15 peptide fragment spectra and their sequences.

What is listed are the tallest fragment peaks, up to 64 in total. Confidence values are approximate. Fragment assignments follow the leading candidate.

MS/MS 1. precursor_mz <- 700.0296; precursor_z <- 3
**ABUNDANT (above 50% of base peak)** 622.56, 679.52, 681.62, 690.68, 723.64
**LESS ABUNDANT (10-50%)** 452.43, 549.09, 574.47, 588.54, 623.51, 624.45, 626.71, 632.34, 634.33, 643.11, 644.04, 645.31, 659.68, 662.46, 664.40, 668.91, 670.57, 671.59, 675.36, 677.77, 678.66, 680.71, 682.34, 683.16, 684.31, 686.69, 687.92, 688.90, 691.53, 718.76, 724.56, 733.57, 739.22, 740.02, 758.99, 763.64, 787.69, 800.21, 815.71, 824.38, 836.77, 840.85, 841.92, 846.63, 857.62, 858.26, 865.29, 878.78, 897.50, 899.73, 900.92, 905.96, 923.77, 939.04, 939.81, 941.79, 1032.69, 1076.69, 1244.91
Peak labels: 452.43: y(4), 622.56: y(6), 723.64: y(7), 836.77: y(8), 923.77: y(9), 662.46: b(6), 733.57: b(7), 846.63: b(8), 1076.69: b(10), 588.54: b(11)(2+), 739.22: b(14)(2+), 679.52: b(13)-H2O(2+), 824.38: b(16)(2+) or y(16)-H2O(2+), 623.51: y(6)+i, 724.56: y(7)+i
Proposed sequence: ASQFDIALDDVSITGLTFGK
Conf.: 0.99
PTMs: none | Formula: C94H148N22O32 | Bonds covered: 9 of 19

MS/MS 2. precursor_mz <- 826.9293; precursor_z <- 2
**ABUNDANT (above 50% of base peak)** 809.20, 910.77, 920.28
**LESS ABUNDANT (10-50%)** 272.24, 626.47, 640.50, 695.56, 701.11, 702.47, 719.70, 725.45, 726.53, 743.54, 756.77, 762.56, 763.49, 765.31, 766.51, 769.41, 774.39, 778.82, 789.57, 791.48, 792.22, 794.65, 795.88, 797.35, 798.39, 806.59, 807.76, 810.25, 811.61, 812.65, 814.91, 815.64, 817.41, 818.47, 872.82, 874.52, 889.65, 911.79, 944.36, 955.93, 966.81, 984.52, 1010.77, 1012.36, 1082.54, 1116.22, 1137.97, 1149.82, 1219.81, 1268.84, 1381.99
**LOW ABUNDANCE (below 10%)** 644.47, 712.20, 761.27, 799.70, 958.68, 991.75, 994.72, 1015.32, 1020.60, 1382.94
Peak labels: 272.24: y(2), 910.77: y(8), 1137.97: y(10), 762.56: y(13)(2+), 644.47: b(5), 743.54: b(6), 1268.84: b(11), 1381.99: b(12), 991.75: y(9)-H2O, 626.47: b(5)-H2O, 725.45: b(6)-H2O, 812.65: b(7)-H2O, 911.79: y(8)+i, 1382.94: b(12)+i
Proposed sequence: EQEEQVSPIEVIPR
Conf.: 0.99
PTMs: none | Formula: C71H117N19O26 | Bonds covered: 6 of 13 | Source protein: Uncharacterized protein (SELMODRAFT_5945, D8T848)

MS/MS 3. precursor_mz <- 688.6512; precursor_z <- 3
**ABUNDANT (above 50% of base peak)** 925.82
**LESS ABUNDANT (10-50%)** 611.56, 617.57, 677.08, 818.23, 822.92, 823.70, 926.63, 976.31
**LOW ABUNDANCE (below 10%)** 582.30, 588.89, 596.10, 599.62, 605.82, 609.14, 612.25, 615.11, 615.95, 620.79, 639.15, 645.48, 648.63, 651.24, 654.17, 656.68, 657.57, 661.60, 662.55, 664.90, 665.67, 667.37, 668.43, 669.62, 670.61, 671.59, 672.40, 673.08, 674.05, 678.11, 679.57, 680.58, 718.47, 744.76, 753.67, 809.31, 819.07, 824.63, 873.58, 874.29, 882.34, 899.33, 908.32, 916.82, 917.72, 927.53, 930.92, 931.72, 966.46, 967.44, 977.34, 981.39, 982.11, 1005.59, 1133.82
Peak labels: 753.67: y(14)(2+), 818.23: y(15)(2+), 925.82: y(17)(2+), 617.57: y(17)(3+), 976.31: y(18)(2+)
Proposed sequence: ITSQEEDVTDTQGSTHTSK
Conf.: 0.90
PTMs: none | Formula: C82H134N24O38 | Bonds covered: 4 of 18

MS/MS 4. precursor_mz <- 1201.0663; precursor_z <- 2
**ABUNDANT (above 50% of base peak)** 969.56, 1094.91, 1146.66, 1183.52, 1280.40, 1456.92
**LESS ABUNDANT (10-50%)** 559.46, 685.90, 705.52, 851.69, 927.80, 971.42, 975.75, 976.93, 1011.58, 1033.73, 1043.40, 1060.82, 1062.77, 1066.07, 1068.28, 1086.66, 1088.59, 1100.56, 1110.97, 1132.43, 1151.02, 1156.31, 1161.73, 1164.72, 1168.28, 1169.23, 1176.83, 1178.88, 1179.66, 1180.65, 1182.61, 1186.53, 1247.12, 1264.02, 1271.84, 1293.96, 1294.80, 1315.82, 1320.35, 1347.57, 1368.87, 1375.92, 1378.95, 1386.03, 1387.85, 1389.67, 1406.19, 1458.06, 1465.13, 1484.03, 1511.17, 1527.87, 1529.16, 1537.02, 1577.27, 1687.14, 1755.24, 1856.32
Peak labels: 559.46: y(5), 1033.73: y(9), 1146.66: y(10), 1293.96: y(11), 1456.92: y(12), 1527.87: y(13), 1755.24: y(16), 1856.32: y(17), 1094.91: y(21)(2+), 1368.87: b(14), 1484.03: b(15), 1294.80: y(11)+i, 1458.06: y(12)+i
Proposed sequence: NVGAGM[Oxidation]TGGLAYFLDEDDTLTPK
Conf.: 0.99
PTMs: oxidation on M6 | Formula: C104H161N25O38S | Bonds covered: 10 of 22

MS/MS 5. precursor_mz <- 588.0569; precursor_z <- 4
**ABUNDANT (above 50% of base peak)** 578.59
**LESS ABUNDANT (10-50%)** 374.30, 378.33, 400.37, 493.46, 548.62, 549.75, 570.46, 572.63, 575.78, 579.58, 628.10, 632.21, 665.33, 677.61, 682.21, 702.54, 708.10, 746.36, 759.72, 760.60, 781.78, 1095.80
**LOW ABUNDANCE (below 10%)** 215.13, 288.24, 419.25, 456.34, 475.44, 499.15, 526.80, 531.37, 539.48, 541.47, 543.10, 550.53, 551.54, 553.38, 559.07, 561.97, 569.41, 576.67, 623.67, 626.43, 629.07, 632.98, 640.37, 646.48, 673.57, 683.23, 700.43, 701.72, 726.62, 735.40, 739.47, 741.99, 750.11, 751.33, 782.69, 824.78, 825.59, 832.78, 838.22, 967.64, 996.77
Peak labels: 288.24: y(2), 493.46: y(9)(2+), 549.75: y(10)(2+), 578.59: y(11)(2+), 628.10: y(12)(2+), 677.61: y(13)(2+), 741.99: y(14)(2+), 632.21: y(18)(3+), 665.33: y(19)(3+), 746.36: y(21)(3+), 456.34: b(4), 1095.80: b(10), 548.62: b(10)(2+), 626.43: b(12)(2+), 726.62: b(14)(2+), 751.33: b(7)-NH3, 996.77: b(9) or y(19)(2+)
Proposed sequence: LDQVKPSVEVVGLSDDAGHDLR
Conf.: 0.99
PTMs: none | Formula: C100H165N29O36 | Bonds covered: 11 of 21

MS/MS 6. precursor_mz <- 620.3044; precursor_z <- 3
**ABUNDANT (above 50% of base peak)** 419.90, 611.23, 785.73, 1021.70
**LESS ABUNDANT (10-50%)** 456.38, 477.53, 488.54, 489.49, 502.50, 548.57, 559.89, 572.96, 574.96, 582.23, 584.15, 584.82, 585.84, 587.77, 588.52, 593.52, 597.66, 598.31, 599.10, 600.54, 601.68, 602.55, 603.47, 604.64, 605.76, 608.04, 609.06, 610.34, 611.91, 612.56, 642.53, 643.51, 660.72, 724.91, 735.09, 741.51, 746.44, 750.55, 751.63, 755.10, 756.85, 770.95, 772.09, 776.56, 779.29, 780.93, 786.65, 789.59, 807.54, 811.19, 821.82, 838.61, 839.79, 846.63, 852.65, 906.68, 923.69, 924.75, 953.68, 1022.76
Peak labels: 456.38: y(4), 642.53: y(5), 741.51: y(6), 838.61: y(7), 953.68: y(8), 477.53: y(8)(2+), 582.23: y(15)(3+), 750.55: b(6), 807.54: b(7), 906.68: b(8), 1021.70: b(9), 559.89: b(10)(2+), 770.95: b(13)(2+), 600.54: b(11)-H2O(2+), 419.90: y(11)(3+) or y(7)(2+), 643.51: y(5)+i, 839.79: y(7)+i, 1022.76: b(9)+i
Proposed sequence: DRPYAFGVDPVWHGSR
Conf.: 0.99
PTMs: none | Formula: C85H119N25O23 | Bonds covered: 9 of 15 | Source protein: V-type proton ATPase subunit a (SELMODRAFT_182335, D8SSN5)

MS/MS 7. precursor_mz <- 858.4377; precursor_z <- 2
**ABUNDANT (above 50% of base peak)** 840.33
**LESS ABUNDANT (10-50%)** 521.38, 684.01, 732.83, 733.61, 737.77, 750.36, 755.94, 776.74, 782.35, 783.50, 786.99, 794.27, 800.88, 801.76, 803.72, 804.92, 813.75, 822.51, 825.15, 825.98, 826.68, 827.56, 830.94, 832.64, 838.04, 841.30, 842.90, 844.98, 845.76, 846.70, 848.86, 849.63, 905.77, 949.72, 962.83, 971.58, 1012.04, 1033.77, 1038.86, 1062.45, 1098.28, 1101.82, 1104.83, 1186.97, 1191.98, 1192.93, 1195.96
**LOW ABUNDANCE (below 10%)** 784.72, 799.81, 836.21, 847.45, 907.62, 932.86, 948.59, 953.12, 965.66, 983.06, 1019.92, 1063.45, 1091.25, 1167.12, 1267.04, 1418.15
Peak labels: 521.38: y(5), 948.59: y(10), 737.77: y(14)(2+), 794.27: y(15)(2+), 750.36: b(6)-H2O
Proposed sequence: [Acetyl]-SIFTYNGSALVAM[Oxidation]VGK
Conf.: 0.99
PTMs: acetylation on the N-terminus and oxidation on M13 | Formula: C77H122N18O24S | Bonds covered: 4 of 15 | Source protein: Proteasome subunit beta (SELMODRAFT_266913, D8R370)

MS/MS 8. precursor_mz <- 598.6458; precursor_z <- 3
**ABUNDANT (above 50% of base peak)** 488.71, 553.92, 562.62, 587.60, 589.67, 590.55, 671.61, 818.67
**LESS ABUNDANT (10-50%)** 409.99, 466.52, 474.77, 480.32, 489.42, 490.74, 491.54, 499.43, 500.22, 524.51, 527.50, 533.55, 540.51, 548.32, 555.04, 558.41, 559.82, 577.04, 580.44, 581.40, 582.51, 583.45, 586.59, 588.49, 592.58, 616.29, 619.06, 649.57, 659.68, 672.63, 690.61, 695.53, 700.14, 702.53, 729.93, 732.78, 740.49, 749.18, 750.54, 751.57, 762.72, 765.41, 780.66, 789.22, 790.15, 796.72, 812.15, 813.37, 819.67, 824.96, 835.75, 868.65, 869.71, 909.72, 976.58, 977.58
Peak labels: 558.41: y(5), 671.61: y(6), 818.67: y(7), 409.99: y(7)(2+), 491.54: y(8)(2+), 976.58: b(8), 488.71: b(8)(2+), 562.62: b(9)(2+), 619.06: b(10)(2+), 732.78: b(12)(2+), 789.22: b(13)(2+), 540.51: y(5)-H2O, 672.63: y(6)+i, 819.67: y(7)+i, 977.58: b(8)+i
Proposed sequence: VPHDSYNYFINLLAK
Conf.: 0.99
PTMs: none | Formula: C85H124N20O23 | Bonds covered: 6 of 14

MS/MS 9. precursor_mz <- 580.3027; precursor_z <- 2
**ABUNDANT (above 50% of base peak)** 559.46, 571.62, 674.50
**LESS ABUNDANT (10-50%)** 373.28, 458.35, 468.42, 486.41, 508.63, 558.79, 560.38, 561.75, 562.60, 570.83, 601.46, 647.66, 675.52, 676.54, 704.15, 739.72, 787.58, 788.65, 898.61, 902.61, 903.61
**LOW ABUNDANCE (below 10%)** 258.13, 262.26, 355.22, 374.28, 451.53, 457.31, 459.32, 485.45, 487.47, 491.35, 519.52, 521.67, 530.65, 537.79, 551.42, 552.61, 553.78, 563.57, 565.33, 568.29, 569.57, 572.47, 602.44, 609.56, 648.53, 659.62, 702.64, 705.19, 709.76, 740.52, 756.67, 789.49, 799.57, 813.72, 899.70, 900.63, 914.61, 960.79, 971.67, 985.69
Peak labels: 262.26: y(2), 559.46: y(5), 674.50: y(6), 787.58: y(7), 902.61: y(8), 508.63: y(9)(2+), 373.28: b(4), 486.41: b(5), 601.46: b(6), 799.57: b(8), 898.61: b(9), 985.69: b(10), 355.22: b(4)-H2O, 468.42: b(5)-H2O, 458.35: a(5), 571.62: precursor-H2O(2+), 374.28: b(4)+i, 487.47: b(5)+i, 560.38: y(5)+i, 602.44: b(6)+i, 675.52: y(6)+i, 788.65: y(7)+i, 899.70: b(9)+i, 903.61: y(8)+i
Proposed sequence: SGLDIDPTVSR
Conf.: 0.99
PTMs: none | Formula: C48H82N14O19 | Bonds covered: 8 of 10

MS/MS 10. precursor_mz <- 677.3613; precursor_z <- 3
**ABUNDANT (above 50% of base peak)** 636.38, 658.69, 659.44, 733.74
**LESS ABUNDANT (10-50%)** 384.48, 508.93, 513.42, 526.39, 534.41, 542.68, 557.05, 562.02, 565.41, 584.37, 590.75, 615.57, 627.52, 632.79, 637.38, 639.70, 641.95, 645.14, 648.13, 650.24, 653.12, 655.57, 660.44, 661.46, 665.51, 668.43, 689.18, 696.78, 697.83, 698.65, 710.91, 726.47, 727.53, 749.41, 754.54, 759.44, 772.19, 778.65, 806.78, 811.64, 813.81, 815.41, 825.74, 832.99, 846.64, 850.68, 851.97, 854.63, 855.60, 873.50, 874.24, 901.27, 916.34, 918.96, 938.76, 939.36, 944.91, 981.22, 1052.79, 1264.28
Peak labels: 565.41: y(5), 636.38: y(6), 749.41: y(7), 850.68: y(8), 653.12: y(12)(2+), 759.44: y(15)(2+), 873.50: y(17)(2+), 944.91: y(19)(2+), 384.48: b(5), 513.42: b(6), 627.52: b(8), 726.47: b(9), 825.74: b(10), 938.76: b(11), 526.39: b(12)(2+), 697.83: b(15)(2+), 733.74: b(16)(2+), 689.18: b(15)-H2O(2+), 846.64: b(18)-H2O(2+), 637.38: y(6)+i
Proposed sequence: AAAAVEGGVVLLETIAEDSSK
Conf.: 0.99
PTMs: none | Formula: C87H148N22O33 | Bonds covered: 13 of 20

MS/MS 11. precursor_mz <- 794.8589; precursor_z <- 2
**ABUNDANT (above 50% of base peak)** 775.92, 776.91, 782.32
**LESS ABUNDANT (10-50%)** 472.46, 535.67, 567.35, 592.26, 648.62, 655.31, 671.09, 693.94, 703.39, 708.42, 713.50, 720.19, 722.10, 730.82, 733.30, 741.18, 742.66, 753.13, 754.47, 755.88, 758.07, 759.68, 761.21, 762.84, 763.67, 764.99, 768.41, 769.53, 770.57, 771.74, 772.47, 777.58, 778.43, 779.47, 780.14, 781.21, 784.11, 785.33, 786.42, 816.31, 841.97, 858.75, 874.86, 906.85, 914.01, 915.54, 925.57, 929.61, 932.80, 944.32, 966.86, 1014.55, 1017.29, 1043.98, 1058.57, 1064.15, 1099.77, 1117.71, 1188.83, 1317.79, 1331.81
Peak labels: 472.46: y(4), 858.75: y(8), 1058.57: y(10), 1331.81: y(13), 1117.71: b(12), 1188.83: b(13), 1317.79: b(14), 713.50: b(8)-H2O, 1099.77: b(12)-H2O, 929.61: y(9) or b(10)-H2O
Proposed sequence: GEAADSEATDAVAEPR
Conf.: 0.90
PTMs: none | Formula: C63H101N19O29 | Bonds covered: 6 of 15

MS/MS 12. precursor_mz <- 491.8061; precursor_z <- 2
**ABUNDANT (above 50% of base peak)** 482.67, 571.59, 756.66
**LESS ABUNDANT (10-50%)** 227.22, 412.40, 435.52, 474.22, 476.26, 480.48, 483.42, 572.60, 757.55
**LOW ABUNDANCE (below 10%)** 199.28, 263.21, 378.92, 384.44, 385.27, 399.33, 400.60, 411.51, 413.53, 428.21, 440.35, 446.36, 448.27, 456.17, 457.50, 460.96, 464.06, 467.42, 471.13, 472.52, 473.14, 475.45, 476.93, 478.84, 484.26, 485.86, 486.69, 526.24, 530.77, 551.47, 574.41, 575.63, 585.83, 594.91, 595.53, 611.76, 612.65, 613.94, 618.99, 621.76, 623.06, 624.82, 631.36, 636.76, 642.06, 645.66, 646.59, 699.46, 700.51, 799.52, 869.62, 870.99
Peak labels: 474.22: y(4), 571.59: y(5), 699.46: y(6), 756.66: y(7), 869.62: y(8), 435.52: y(8)(2+), 227.22: b(2), 412.40: b(4), 199.28: a(2), 482.67: precursor-H2O(2+), 413.53: b(4)+i, 572.60: y(5)+i, 757.55: y(7)+i
Proposed sequence: ILGQPSLVR
Conf.: 0.99
PTMs: none | Formula: C44H79N13O12 | Bonds covered: 5 of 8

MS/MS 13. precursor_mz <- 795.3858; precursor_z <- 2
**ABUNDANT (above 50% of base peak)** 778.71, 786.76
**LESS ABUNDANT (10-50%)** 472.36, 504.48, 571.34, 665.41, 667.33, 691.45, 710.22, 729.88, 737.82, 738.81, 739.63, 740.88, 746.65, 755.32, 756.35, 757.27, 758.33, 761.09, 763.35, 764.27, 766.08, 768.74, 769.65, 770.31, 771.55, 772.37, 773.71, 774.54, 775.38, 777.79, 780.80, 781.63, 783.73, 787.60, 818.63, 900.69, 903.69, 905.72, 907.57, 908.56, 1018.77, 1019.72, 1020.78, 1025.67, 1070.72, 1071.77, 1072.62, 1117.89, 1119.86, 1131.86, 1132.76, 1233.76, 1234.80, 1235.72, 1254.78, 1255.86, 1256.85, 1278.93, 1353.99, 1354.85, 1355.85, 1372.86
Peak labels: 1025.67: y(9), 1254.78: y(11), 1353.99: y(12), 1372.86: b(12), 1255.86: b(11)-H2O, 786.76: precursor-H2O(2+), 1256.85: b(11)-H2O+i
Proposed sequence: VHVTQEDFDMAVAK
Conf.: 0.90
PTMs: none | Formula: C69H108N18O23S | Bonds covered: 4 of 13

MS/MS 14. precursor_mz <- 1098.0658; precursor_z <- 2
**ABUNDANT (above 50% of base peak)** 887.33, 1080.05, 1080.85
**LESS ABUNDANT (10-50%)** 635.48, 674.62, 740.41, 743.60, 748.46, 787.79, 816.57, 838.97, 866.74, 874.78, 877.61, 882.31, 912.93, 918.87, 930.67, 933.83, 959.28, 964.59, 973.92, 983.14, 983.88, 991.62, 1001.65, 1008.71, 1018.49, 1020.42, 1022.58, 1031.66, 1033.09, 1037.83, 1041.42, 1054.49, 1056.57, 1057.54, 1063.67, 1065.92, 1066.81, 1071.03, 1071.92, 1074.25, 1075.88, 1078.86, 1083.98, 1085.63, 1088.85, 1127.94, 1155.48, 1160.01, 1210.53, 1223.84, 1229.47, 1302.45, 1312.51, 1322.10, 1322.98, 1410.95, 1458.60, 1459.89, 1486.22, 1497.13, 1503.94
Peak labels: 674.62: y(6), 787.79: y(7), 874.78: y(8), 973.92: y(9), 1088.85: y(10), 1160.01: y(11), 1322.98: y(12), 1497.13: y(14), 1503.94: b(15)-H2O
Proposed sequence: VLVDGSQSSYADVSISVVDVR
Conf.: 0.90
PTMs: none | Formula: C94H155N25O35 | Bonds covered: 8 of 20 | Source protein: 3-beta hydroxysteroid dehydrogenase/isomerase domain-containing protein (SELMODRAFT_227661, D8R4V2)

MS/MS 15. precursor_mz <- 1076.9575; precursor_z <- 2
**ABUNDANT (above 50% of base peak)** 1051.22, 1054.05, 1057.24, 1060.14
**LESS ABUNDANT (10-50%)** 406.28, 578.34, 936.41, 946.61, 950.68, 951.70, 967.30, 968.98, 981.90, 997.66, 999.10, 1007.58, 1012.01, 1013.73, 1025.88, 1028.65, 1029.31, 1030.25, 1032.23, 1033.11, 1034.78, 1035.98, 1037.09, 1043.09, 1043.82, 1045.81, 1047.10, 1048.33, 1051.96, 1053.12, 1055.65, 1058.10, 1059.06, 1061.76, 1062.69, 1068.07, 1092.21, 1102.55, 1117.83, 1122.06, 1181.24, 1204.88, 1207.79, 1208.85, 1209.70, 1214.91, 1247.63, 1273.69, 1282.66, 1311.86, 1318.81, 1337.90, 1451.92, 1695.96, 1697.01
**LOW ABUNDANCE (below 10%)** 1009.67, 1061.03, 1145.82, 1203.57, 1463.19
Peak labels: 406.28: y(4), 578.34: y(6), 950.68: y(10), 1207.79: y(12), 968.98: y(18)(2+), 946.61: b(8), 1203.57: b(10), 1057.24: b(9)-H2O, 1068.07: precursor-H2O(2+), 1058.10: b(9)-H2O+i
Proposed sequence: ESQIDEDEEQDDAATAGTTK
Conf.: 0.90
PTMs: none | Formula: C84H133N23O43 | Bonds covered: 5 of 19 | Source protein: Transcription factor 25 (SELMODRAFT_42309, D8SX45)

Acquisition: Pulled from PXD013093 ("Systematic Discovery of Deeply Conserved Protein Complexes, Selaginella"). Source species: Selaginella moellendorffii. The digestion used trypsin. Instrument: Orbitrap Fusion Lumos. The fragment scans are low resolution (about ±0.5 m/z).